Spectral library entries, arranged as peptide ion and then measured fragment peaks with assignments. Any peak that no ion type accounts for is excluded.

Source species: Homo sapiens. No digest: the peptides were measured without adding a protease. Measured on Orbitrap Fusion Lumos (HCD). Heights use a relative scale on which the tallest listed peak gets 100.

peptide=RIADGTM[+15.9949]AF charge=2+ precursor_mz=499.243
120.081 53 immonium F
166.086 78 y1
219.080 8 M[+15.9949]A internal
237.123 35 y2
298.661 29 b6-H2O²⁺
341.229 6 b3
372.179 63 b7-H2O²⁺
381.182 8 b7²⁺
456.256 24 b4
467.244 35 precursor-CH4SO²⁺
513.278 10 b5
586.331 8 a6
596.315 100 b6-H2O
614.326 45 b6
697.362 17 b7-CH4SO
761.361 89 b7
768.402 19 b8-CH4SO
804.403 34 a8
832.398 54 b8
Posterior probability: 0.99